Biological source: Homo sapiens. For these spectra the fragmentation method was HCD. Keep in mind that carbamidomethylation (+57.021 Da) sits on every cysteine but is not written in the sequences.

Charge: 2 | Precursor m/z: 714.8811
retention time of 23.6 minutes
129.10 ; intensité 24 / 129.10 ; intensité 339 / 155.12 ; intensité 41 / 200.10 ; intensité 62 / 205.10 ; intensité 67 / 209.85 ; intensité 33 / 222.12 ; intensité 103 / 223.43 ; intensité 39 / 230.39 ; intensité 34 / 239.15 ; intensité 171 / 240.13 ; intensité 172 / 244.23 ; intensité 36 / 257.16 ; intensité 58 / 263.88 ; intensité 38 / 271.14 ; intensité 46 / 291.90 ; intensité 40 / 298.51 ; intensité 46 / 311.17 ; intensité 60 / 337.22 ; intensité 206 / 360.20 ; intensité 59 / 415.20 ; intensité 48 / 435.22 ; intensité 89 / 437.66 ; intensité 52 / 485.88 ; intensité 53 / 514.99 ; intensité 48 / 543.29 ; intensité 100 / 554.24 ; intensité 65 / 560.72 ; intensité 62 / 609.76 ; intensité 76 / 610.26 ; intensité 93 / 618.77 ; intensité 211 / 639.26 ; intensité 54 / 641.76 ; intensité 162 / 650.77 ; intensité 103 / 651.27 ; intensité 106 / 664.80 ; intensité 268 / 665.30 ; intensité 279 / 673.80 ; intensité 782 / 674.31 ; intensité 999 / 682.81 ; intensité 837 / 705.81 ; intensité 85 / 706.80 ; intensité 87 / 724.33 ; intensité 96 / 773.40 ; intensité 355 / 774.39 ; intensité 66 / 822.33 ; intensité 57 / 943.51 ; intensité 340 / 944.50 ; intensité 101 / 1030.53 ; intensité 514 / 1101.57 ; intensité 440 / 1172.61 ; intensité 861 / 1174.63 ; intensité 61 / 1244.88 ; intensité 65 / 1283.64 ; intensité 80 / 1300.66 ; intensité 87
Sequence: KQAASGLVGQENAR - 0.99
Modifications: none; Error: -0.3 ppm; Cleavages seen: 9 of 13; Taxon: Homo sapiens; Neutral mass: 1427.748 Da
Labelled peaks:
m/z 674.31: y6+
m/z 1172.61: y12+
m/z 1030.53: y10+
m/z 1101.57: y11+
m/z 773.40: y7+
m/z 943.51: y9+
m/z 240.13: b2-NH3+
m/z 239.15: b2-H2O+
m/z 543.29: b6+
m/z 435.22: y8-NH3++
m/z 1300.66: y13+
m/z 1283.64: y13-NH3+
m/z 200.10: internal QA
m/z 311.17: b3-NH3+
m/z 360.20: y3+
m/z 257.16: b2+